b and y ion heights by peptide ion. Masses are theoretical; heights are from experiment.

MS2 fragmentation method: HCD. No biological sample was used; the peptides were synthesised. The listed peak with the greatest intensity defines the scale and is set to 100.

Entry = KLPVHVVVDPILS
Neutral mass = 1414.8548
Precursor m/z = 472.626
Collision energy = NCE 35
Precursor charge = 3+
106.050		35 "y1"
110.071		12 "imm. H"
219.134		66 "y2"
242.186		12 "b2"
288.187		8 "b5^2+"
337.721		19 "b6^2+"
339.239		2 "b3"
387.255		19 "b7^2+"
436.789		16 "b8^2+"
438.307		3 "b4"
494.303		100 "b9^2+"
542.829		50 "b10^2+"
575.366		6 "b5"
599.371		5 "b11^2+"
674.435		6 "b6"
773.503		5 "b7"
872.572		6 "b8"
987.599		26 "b9"
1084.651		6 "b10"
1197.735		1 "b11"

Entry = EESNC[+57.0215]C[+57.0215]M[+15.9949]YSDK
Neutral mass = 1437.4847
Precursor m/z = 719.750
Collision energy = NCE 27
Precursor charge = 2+
147.113		22 "y1"
259.092		44 "b2"
262.140		56 "y2"
346.124		5 "b3"
349.172		100 "y3"
460.167		6 "b4"
490.170		41 "y7^2+"
512.235		70 "y4"
547.191		40 "y8^2+"
590.707		85 "y9^2+"
620.198		3 "b5"
659.271		50 "y5"
819.301		90 "y6"
979.332		98 "y7"
1090.327		4 "b8"
1093.375		39 "y8"
1180.407		90 "y9"

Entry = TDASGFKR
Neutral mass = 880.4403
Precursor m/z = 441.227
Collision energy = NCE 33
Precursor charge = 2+
175.119		44 "y1"
217.082		74 "b2"
254.156		7 "y4^2+"
288.119		9 "b3"
297.672		23 "y5^2+"
303.214		8 "y2"
333.190		28 "y6^2+"
390.704		16 "y7^2+"
450.282		7 "y3"
507.304		44 "y4"
594.336		97 "y5"
665.373		100 "y6"
780.400		33 "y7"

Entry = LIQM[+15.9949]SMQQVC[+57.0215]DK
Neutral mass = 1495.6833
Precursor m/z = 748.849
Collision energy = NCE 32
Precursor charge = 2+
147.113		23 "y1"
227.175		33 "b2"
262.140		29 "y2"
355.234		35 "b3"
389.182		5 "y6^2+"
422.170		100 "y3"
502.269		6 "b4"
521.239		48 "y4"
635.765		16 "y10^2+"
649.297		34 "y5"
720.342		4 "b6"
777.356		36 "y6"
848.400		5 "b7"
908.396		31 "y7"
995.428		80 "y8"
1142.464		45 "y9"
1270.522		17 "y10"

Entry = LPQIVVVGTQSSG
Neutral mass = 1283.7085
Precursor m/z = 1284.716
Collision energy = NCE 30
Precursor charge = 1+
211.144		5 "b2"
339.203		100 "b3"
378.162		3 "y4"
452.287		55 "b4"
479.210		2 "y5"
536.231		3 "y6"
551.355		88 "b5"
635.299		12 "y7"
650.424		89 "b6"
734.368		6 "y8"
749.492		32 "b7"
806.513		8 "b8"
833.436		2 "y9"
907.561		4 "b9"
1035.620		6 "b10"
1122.652		2 "b11"
1171.632		3 "y12"

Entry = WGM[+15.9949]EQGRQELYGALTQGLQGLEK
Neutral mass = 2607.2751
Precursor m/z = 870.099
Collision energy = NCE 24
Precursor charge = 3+
147.113		9 "y1"
244.108		3 "b2"
276.155		13 "y2"
389.239		6 "y3"
391.143		3 "b3"
436.745		4 "y8^2+"
446.261		27 "y4"
487.269		12 "y9^2+"
520.186		4 "b4"
543.811		9 "y10^2+"
559.738		19 "b9^2+"
574.320		15 "y5"
579.330		1 "y11^2+"
607.841		4 "y12^2+"
616.280		40 "b10^2+"
648.245		3 "b5"
687.404		10 "y6"
689.372		9 "y13^2+"
697.812		31 "b11^2+"
726.322		25 "b12^2+"
744.425		69 "y7"
745.914		3 "y14^2+"
761.841		81 "b13^2+"
818.383		49 "b14^2+"
868.907		30 "b15^2+"
872.484		42 "y8"
932.936		19 "b16^2+"
961.447		10 "b17^2+"
973.531		100 "y9"
981.026		7 "y18^2+"
989.426		3 "b8"
1017.989		9 "b18^2+"
1045.055		6 "y19^2+"
1082.018		15 "b19^2+"
1086.615		43 "y10"
1109.577		6 "y20^2+"
1118.468		6 "b9"
1157.652		12 "y11"
1167.071		4 "b21^2+"
1183.094		3 "y21^2+"
1211.605		7 "y22^2+"
1214.674		43 "y12"
1231.552		18 "b10"
1377.737		19 "y13"
1394.616		9 "b11"
1451.637		4 "b12"
1490.821		4 "y14"
1522.674		9 "b13"
1635.758		4 "b14"

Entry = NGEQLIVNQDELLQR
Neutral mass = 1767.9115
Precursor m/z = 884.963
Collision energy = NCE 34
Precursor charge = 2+
172.072		21 "b2"
175.119		16 "y1"
301.114		42 "b3"
303.178		12 "y2"
416.262		13 "y3"
429.173		29 "b4"
529.346		14 "y4"
542.257		28 "b5"
655.341		6 "b6"
658.388		29 "y5"
754.409		2 "b7"
773.415		15 "y6"
901.474		13 "y7"
1015.517		66 "y8"
1114.585		100 "y9"
1227.669		60 "y10"
1340.753		25 "y11"
1468.812		7 "y12"

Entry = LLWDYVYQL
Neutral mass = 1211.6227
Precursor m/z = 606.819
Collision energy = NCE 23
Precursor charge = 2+
132.102		41 "y1"
227.175		18 "b2"
260.160		34 "y2"
423.224		37 "y3"
528.282		13 "b4"
691.345		22 "b5"
790.413		100 "b6"
953.477		40 "b7"
1081.535		22 "b8"

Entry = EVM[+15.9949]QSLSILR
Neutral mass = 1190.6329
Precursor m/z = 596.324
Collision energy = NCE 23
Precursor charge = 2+
175.119		16 "y1"
229.118		9 "b2"
288.203		38 "y2"
376.154		12 "b3"
401.287		18 "y3"
408.751		2 "y7^2+"
482.268		100 "y8^2+"
488.319		73 "y4"
504.212		3 "b4"
531.802		5 "y9^2+"
591.244		5 "b5"
601.403		45 "y5"
688.435		68 "y6"
704.328		3 "b6"
816.494		59 "y7"
963.529		21 "y8"
1017.529		1 "b9"

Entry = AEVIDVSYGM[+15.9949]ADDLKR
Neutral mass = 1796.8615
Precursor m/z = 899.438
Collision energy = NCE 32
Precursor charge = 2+
175.119		21 "y1"
201.087		93 "b2"
300.155		100 "b3"
303.214		5 "y2"
413.239		11 "b4"
416.298		19 "y3"
461.227		2 "y8^2+"
528.266		28 "b5"
531.325		20 "y4"
542.758		3 "y9^2+"
586.274		7 "y10^2+"
627.335		7 "b6"
635.808		5 "y11^2+"
646.352		7 "y5"
693.322		6 "y12^2+"
714.367		2 "b7"
717.389		11 "y6"
749.864		7 "y13^2+"
799.398		5 "y14^2+"
864.424		7 "y7"
921.446		31 "y8"
1084.509		20 "y9"
1171.541		50 "y10"
1270.610		14 "y11"
1385.637		25 "y12"
1498.721		6 "y13"
1597.789		1 "y14"

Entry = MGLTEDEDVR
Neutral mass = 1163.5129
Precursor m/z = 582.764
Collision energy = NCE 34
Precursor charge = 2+
175.119		90 "y1"
189.069		47 "b2"
274.187		79 "y2"
302.153		17 "b3"
389.214		6 "y3"
518.257		37 "y4"
633.284		56 "y5"
762.326		55 "y6"
863.374		100 "y7"
976.458		17 "y8"
1033.480		54 "y9"

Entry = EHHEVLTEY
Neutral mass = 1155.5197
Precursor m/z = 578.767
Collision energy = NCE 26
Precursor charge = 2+
182.081		100 "y1"
267.109		16 "b2"
311.124		26 "y2"
316.643		6 "b5^2+"
373.185		14 "b6^2+"
404.168		19 "b3"
412.171		24 "y3"
423.709		36 "b7^2+"
488.230		65 "b8^2+"
525.255		7 "y4"
533.210		33 "b4"
632.279		81 "b5"
745.363		99 "b6"
846.410		44 "b7"
890.425		2 "y7"
975.453		52 "b8"